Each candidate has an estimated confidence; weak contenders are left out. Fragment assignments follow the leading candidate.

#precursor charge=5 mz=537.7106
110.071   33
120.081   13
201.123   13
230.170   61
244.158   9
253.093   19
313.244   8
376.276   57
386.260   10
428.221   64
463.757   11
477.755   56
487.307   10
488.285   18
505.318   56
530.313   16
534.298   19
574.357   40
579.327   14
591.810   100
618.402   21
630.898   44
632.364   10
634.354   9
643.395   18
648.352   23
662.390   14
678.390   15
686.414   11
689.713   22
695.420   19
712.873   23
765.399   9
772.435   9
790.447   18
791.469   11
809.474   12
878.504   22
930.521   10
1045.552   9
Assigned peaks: y1 +K(tmt) 376.276, y2 +E 505.318, y3 +I 618.402, y5 +GD 790.447, y6(2+) +K(tmt) 574.357, y7(2+) +L 630.898, y8(2+) +E 695.420, y10(2+) +DL 809.474, b2 +HD 253.093, b5(2+) +MNK(tmt) 428.221, b6(2+) +V 477.755, b7(2+) +L 534.298, b8(2+) +D 591.810, b9(2+) +L 648.352, b10(2+) +E 712.873, b12(3+) +LK(tmt) 632.364, b14(3+) +GD 689.713, y2-H2O 487.307, y2-H2O(2+) 244.158, y5-H2O 772.435, y8-H2O(2+) 686.414, internal-K(tmt)GD 530.313, internal-LK(tmt)GD 643.395, imm H 110.071, intact tag 230.170
Likeliest peptide: HDMNK(tmt)VLDLELK(tmt)GDIEK(tmt) - 0.99
Modifications: a TMT 6/10/11-plex tag on K5, a TMT 6/10/11-plex tag on K12 and a TMT 6/10/11-plex tag on K17 | Chemical formula: C110[13C]12H205N26[15N]3O35S | Cleavages seen: 12 of 16 | Observed mass: 2683.517 Da | Residues the ladder does not order: H1-D2, M3-K5, G13-D14

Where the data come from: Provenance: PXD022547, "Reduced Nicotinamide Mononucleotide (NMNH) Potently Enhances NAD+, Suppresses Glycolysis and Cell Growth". Sample organism: Homo sapiens. Sample conditions: material: cultured cells. Digest: trypsin. Acquisition details: instrument Orbitrap Fusion Lumos, fragmentation HCD.